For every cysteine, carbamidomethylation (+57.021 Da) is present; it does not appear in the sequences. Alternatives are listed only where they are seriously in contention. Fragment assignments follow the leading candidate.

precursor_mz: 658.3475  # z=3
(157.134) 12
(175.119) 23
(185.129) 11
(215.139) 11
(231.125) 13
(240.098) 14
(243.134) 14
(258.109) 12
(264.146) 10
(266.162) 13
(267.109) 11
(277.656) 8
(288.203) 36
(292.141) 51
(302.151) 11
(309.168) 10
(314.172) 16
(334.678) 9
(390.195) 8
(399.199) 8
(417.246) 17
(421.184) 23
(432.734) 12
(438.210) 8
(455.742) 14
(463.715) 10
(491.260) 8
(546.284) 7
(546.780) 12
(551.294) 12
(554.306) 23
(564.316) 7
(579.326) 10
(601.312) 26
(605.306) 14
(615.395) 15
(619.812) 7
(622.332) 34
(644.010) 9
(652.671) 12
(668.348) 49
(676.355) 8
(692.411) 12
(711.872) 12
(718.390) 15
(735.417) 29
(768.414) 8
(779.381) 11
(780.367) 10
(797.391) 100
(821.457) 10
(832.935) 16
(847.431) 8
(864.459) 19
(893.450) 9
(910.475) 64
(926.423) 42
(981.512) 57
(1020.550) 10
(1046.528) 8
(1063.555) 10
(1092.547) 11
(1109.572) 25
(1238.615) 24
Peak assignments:
175.119: y1
288.203: y2
417.246: y3
554.306: y4
277.656: y4^2
668.348: y5
334.678: y5^2
797.391: y6
399.199: y6^2
910.475: y7
455.742: y7^2
981.512: y8
491.260: y8^2
1109.572: y9
1238.615: y10
619.812: y10^2
676.355: y11^2
711.872: y12^2
768.414: y13^2
832.935: y14^2
601.312: y15^3
309.168: b2
438.210: b3
551.294: b4
622.332: b5
735.417: b6
864.459: b7
432.734: b7^2
1063.555: b9
779.381: y6-H2O
780.367: y6-NH3
390.195: y6-H2O^2
893.450: y7-NH3
1092.547: y9-NH3
546.284: y9-H2O^2
546.780: y9-NH3^2
292.141: b2-NH3
421.184: b3-NH3
605.306: b5-NH3
718.390: b6-NH3
847.431: b7-NH3
1046.528: b9-NH3
652.671: precursor-NH3^3
157.134: internal-IA-CO
185.129: internal-IA
215.139: internal-EI-CO
240.098: internal-EQ-H2O
243.134: internal-EI
258.109: internal-EQ
267.109: internal-HE
314.172: internal-EIA
Best candidate: K(+43.01)HEIAIEQAIENHEIR
Reliability: 55%
Lower-ranked matches: (+43.01)-KHEIAIEQAIENHEIR - 35%
The doubt is over which residue is modified.

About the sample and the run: Derived from Methanococcus maripaludis. Cell pellets lysed in urea/thiourea, reduced with DTT, alkylated with iodoacetamide, trypsin digested, ZipTip C18 desalted; nanoLC on Acclaim PepMap C18 with label-free DDA on a Q Exactive HF via NanoMate. Sample conditions: strain: JJ (DSM 2067); genome: CP026606; material: cells; medium: McSe medium. Protease: trypsin. Fragmentation | HCD.